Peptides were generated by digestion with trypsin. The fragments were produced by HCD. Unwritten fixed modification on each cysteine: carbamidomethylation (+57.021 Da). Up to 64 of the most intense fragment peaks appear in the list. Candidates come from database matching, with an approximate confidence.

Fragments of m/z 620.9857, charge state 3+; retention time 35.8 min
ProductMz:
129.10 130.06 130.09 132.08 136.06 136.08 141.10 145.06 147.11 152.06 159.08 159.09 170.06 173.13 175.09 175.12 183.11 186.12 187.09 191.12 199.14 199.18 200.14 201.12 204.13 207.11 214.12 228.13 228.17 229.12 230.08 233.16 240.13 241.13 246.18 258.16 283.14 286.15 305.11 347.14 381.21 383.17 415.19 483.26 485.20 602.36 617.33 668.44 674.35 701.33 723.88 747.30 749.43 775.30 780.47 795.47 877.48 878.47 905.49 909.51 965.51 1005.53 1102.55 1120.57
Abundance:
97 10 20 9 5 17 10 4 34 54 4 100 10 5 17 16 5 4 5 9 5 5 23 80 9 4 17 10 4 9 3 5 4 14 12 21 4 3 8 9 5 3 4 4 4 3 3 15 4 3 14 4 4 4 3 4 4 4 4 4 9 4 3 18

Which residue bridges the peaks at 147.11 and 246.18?
The step is 99.07; valine (V) has residue mass 99.07 and matches it.

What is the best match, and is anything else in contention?
DLWVNIDQMEKDKVK
Assignment confidence: 0.90
Also possible: nothing close

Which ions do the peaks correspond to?
129.10 [y(1)-H2O], 130.09 [y(1)-NH3], 147.11 [y(1)], 159.09 [immonium W], 201.12 [a(2)], 228.17 [y(2)-H2O], 229.12 [b(2)], 246.18 [y(2)], 415.19 [b(3)], 617.33 [y(10) 2+], 674.35 [y(11) 2+], 723.88 [y(12) 2+], 877.48 [y(7)], 1005.53 [y(8)], 1102.55 [y(9)-H2O], 1120.57 [y(9)]

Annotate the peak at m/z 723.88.
m/z 723.88 is identified as y(12) 2+, representing the last 12 residues (VNIDQMEKDKVK), charge 2+.

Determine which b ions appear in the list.
b2 and b3.

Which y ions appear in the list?
y1, y2, y7, y8, y9, y10, y11 and y12.